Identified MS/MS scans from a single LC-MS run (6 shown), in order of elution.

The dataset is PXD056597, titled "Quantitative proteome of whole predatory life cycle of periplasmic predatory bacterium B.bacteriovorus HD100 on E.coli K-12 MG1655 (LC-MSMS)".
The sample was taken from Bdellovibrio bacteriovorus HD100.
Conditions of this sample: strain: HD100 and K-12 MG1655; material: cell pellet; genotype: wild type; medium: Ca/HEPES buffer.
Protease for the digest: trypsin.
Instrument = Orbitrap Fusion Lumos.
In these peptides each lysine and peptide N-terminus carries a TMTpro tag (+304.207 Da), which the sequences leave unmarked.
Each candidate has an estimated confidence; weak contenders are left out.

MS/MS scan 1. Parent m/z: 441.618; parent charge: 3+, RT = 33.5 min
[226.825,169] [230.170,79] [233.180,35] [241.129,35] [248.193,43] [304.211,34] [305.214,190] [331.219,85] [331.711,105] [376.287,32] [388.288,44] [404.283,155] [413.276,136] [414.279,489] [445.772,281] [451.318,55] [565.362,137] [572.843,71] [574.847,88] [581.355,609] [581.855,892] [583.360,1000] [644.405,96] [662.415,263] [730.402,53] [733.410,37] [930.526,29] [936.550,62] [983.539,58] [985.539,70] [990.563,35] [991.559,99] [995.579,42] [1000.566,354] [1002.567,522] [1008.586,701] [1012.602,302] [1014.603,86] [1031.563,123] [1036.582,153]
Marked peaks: 451.318 is y1 +K | 565.362 is y3 +GG | 662.415 is y4 +P | 331.711 is y4++ | 404.283 is b1 +V | 331.219 is b3++ +TR | 644.405 is b3-NH3 | 376.287 is a1 | 305.214 is whole tag
Possible identities: {"VTRPGGK": "90%"}
Mods: only the fixed ones
Matched intensity: 14%

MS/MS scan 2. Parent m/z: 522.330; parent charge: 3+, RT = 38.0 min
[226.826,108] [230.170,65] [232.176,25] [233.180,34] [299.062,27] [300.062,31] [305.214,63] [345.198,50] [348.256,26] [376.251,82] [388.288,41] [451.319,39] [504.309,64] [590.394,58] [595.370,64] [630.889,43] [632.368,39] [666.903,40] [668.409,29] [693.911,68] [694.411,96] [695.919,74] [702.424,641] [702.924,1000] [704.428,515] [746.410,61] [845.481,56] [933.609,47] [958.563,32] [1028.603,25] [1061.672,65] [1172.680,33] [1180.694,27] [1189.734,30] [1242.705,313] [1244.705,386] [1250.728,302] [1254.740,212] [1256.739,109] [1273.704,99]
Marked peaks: 933.609 is y6 | 1061.672 is y7 +Q | 1189.734 is y8 +Q | 595.370 is y8++ | 376.251 is b1 +A | 504.309 is b2 +Q | 632.368 is b3 +Q | 746.410 is b5 +GG | 845.481 is b6 +V | 958.563 is b7 +L | 590.394 is y2-NH3 | 348.256 is a1 | 305.214 is whole tag
Possible identities: {"AQQGGVLKR": "90%"}
Mods: only the fixed ones
Matched intensity: 13%

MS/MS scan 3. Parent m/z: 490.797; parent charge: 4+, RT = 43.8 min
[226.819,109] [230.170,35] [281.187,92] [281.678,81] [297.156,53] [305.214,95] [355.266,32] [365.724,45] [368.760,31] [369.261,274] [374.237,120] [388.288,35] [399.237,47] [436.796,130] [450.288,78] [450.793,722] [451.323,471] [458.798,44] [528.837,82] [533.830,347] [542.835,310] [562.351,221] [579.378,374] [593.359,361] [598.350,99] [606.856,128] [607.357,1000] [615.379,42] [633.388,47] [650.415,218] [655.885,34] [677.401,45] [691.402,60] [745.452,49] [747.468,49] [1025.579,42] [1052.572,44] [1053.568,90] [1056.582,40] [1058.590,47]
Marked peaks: 451.323 is y1 +K | 579.378 is y2 +Q | 650.415 is y3 +A | 747.468 is y4 +P | 374.237 is y4++ | 369.261 is b1++ +K | 450.793 is b2++ +Y | 542.835 is b4++ +PS | 607.357 is b5++ +E | 655.885 is b6++ +P | 691.402 is b7++ +A | 562.351 is y2-NH3 | 281.678 is y2-NH3++ | 633.388 is y3-NH3 | 365.724 is y4-NH3++ | 533.830 is b4-H2O++ | 598.350 is b5-H2O++ | 297.156 is internal PAQ | 305.214 is whole tag
Possible identities: {"KYPSEPAQK": "99%"}
Mods: only the fixed ones
Matched intensity: 74%

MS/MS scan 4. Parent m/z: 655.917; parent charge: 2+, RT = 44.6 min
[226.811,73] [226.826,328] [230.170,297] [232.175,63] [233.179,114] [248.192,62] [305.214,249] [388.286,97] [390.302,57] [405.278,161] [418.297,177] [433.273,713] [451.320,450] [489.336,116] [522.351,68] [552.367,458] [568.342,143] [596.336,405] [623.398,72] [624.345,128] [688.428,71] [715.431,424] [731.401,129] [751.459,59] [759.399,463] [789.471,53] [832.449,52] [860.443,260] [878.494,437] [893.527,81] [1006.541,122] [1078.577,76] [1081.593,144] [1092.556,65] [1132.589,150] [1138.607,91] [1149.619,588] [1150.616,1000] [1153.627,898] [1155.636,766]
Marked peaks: 451.320 is y1 +K | 522.351 is y2 +A | 623.398 is y3 +T | 751.459 is y4 +Q | 893.527 is y6 +AA | 418.297 is b1 +I | 489.336 is b2 +A | 688.428 is b4 +AQ | 789.471 is b5 +T | 390.302 is a1 | 305.214 is whole tag
Possible identities: {"IAAQTAK": "90%"}
Mods: only the fixed ones
Matched intensity: 14%

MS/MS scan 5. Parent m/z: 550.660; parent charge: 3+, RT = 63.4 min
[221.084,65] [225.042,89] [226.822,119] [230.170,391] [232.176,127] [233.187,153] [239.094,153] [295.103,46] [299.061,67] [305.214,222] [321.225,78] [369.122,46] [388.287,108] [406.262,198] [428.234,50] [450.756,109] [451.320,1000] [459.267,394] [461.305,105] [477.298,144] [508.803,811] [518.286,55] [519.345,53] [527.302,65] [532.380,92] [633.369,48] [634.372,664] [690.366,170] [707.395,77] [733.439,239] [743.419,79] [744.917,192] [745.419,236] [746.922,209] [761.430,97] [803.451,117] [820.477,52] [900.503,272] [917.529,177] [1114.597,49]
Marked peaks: 707.395 is y5 | 820.477 is y6 +L | 917.529 is y7 +P | 459.267 is y7++ | 508.803 is y8++ +V | 406.262 is b1 +T | 519.345 is b2 +I | 634.372 is b3 +D | 733.439 is b4 +V | 428.234 is y3-NH3 | 527.302 is y4-NH3 | 690.366 is y5-NH3 | 803.451 is y6-NH3 | 900.503 is y7-NH3 | 450.756 is y7-NH3++ | 1114.597 is y9-NH3 | 743.419 is internal PLYVNR | 305.214 is whole tag
Possible identities: {"TIDVPLYVNRR": "99%"}
Mods: only the fixed ones
Matched intensity: 51%

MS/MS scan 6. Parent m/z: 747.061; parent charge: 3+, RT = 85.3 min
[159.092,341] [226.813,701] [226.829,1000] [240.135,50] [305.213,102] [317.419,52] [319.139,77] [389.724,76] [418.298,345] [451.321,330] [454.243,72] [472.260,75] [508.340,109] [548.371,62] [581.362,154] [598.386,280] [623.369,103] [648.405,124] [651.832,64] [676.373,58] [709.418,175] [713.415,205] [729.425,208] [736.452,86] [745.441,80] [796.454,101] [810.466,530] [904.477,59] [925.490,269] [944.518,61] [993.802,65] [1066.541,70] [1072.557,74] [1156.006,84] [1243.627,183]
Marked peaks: 451.321 is y1 +K | 598.386 is y2 +F | 713.415 is y3 +D | 810.466 is y4 +P | 418.298 is b1 +I | 581.362 is b2 +Y | 709.418 is b3 +Q | 796.454 is b4 +S | 925.490 is b5 +E | 1072.557 is b6 +F | 1243.627 is b8 +GN | 319.139 is internal FGN | 159.092 is imm W | 305.213 is whole tag
Possible identities: {"IYQSEFGNWPDFK": "99%"}
Mods: only the fixed ones
Matched intensity: 49%